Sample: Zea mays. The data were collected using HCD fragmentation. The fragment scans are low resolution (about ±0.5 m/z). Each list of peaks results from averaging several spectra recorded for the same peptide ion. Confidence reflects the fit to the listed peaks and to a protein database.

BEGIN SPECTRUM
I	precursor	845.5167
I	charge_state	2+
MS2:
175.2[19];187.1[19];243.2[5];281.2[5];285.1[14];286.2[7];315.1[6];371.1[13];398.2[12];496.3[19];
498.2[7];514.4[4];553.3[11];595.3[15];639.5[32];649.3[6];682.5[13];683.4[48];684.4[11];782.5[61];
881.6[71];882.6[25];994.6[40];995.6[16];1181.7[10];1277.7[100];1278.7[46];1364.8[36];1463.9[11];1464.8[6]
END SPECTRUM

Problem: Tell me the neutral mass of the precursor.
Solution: Computed: 1689.019 Da. Method: (m/z − 1.00728) × 2.

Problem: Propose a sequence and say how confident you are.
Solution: LLVSPGEIVVIPQGLR (prob. 99%)

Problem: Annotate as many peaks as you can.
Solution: y1 at 175.2 | y9++ at 498.2 | y5-NH3 or y10-H2O++ at 553.3 | y12++ at 639.5 | y6 at 683.4 | y6 iso1 at 684.4 | y7 at 782.5 | y8 at 881.6 | y8 iso1 at 882.6 | y9 at 994.6 | y9 iso1 at 995.6 | y12 at 1277.7 | y12 iso1 at 1278.7 | y13 at 1364.8 | y14 at 1463.9 | y14 iso1 at 1464.8

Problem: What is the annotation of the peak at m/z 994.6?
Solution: For m/z 994.6, the assignment is y9: the last 9 residues (IVVIPQGLR), charge 1+.